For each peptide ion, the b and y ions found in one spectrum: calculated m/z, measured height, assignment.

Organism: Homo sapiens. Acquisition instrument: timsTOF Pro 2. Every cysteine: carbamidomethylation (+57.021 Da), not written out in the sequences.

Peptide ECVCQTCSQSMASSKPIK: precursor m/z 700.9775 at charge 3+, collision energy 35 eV
290.081	65	b2
357.250	100	y3
365.727	40	y7++
389.149	22	b3
431.247	47	y8++
474.763	45	y9++
549.180	10	b4
659.409	37	y6
662.323	88	y12++
712.847	51	y13++
730.446	43	y7
776.877	32	y14++
856.892	29	y15++
861.486	68	y8
906.426	37	y16++
948.518	21	y9
1153.407	40	b9
1163.609	10	y11
1323.640	36	y12

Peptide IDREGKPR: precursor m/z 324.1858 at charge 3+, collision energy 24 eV
272.172	92	y2
286.145	25	b5++
371.720	51	y6++
385.219	66	b3
400.267	70	y3
429.233	100	y7++
457.288	40	y4
571.283	56	b5
586.331	42	y5

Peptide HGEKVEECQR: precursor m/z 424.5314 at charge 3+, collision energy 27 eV
195.088	11	b2
276.150	30	b5++
303.178	12	y2
324.130	49	b3
340.672	8	b6++
405.193	9	b7++
452.225	25	b4
463.208	100	y3
474.732	15	y7++
539.253	7	y8++
551.294	2	b5
567.764	17	y9++
592.251	67	y4
680.336	19	b6
721.293	73	y5
809.379	7	b7
820.362	24	y6
948.457	4	y7

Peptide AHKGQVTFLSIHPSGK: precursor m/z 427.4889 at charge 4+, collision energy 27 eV
209.103	69	b2
291.166	14	y3
337.198	25	b3
363.201	24	y7++
388.219	100	y4
435.235	29	b8++
491.777	94	b9++
522.278	26	b5
525.278	47	y5
725.394	12	y7
838.478	31	y8
982.547	29	b9

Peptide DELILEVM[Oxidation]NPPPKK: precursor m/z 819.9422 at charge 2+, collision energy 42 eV
245.077	78	b2
358.161	88	b3
471.245	83	b4
959.475	51	b8
1055.555	100	y9
1168.639	46	y10
1281.724	41	y11

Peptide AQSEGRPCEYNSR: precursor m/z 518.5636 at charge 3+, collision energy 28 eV
262.151	4	y2
287.135	4	b3
376.194	9	y3
414.669	4	y6++
463.195	12	y7++
473.199	12	b5
508.217	8	b9++
539.257	13	y4
541.246	5	y8++
569.757	43	y9++
629.300	1	b6
634.278	16	y10++
668.300	11	y5
677.794	100	y11++
741.823	7	y12++
828.331	1	y6
925.383	7	y7

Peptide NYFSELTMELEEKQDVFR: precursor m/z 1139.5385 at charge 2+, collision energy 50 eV
421.256	80	y3
425.182	90	b3
512.214	20	b4
641.257	68	b5
664.341	37	y5
792.436	73	y6
921.479	57	y7
1050.521	35	y8
1292.648	43	y10
1423.689	85	y11
1486.641	18	b12
1524.736	100	y12

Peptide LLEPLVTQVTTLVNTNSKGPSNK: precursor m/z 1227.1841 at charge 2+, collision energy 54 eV
445.241	63	y4
502.262	100	y5
566.355	19	b5
630.357	42	y6
665.423	37	b6
766.471	12	b7
993.598	42	b9
1359.723	31	y13
1460.770	14	y14

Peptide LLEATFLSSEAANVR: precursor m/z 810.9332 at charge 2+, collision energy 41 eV
356.218	15	b3
388.230	55	y3
427.255	9	b4
459.267	16	y4
528.303	19	b5
530.305	37	y5
659.347	32	y6
675.371	7	b6
746.379	76	y7
833.411	100	y8
875.487	17	b8
946.495	19	y9
1093.564	60	y10
1194.611	32	y11
1265.648	31	y12
1394.691	29	y13

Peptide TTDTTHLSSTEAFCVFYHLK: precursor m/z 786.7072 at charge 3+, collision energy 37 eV
397.256	91	y3
483.747	66	y7++
557.281	89	y8++
560.319	39	y4
587.765	53	b11++
623.283	61	b12++
657.284	70	b6
707.388	64	y5
707.845	39	y11++
770.368	61	b7
806.456	100	y6
826.367	37	b15++
857.400	63	b8
966.487	73	y7
1078.510	43	y18++
1113.555	14	y8
1129.033	91	y19++
1174.522	16	b11
1245.559	86	b12
1392.628	66	b13
1588.746	17	y13

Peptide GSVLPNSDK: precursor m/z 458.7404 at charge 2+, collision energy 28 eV
244.129	19	b3
262.140	11	y2
349.172	35	y3
357.213	21	b4
463.215	43	y4
560.267	100	y5
655.341	6	b7
673.352	17	y6
772.420	17	y7

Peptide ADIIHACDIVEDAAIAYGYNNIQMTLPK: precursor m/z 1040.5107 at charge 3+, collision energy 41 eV
244.166	100	y2
357.250	29	y3
458.297	44	y4
505.242	64	b9++
589.338	29	y5
611.318	44	y10++
619.298	47	b11++
676.811	65	b12++
712.330	86	b13++
717.396	11	y6
721.361	60	y12++
747.848	60	b14++
756.879	45	y13++
804.390	24	b15++
830.480	14	y7
839.909	92	b16++
848.940	26	y15++
896.393	32	b8
921.441	76	b17++
941.972	34	y17++
944.523	23	y8
949.951	28	b18++
1009.477	28	b9
1058.566	45	y9
1108.546	26	b10
1145.526	96	b21++
1221.630	26	y10
1237.588	14	b11
1278.651	25	y11
1331.617	23	b24++
1352.615	13	b12
1382.141	14	b25++
1423.652	11	b13
1441.714	13	y12
1494.689	67	b14
1512.752	24	y13

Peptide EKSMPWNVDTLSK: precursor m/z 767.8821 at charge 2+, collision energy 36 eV
345.177	31	b3
347.229	61	y3
448.277	43	y4
476.217	21	b4
563.304	100	y5
662.372	10	y6
759.349	37	b6
776.415	18	y7
962.494	19	y8
1059.547	40	y9
1087.488	71	b9
1190.587	11	y10
1277.620	24	y11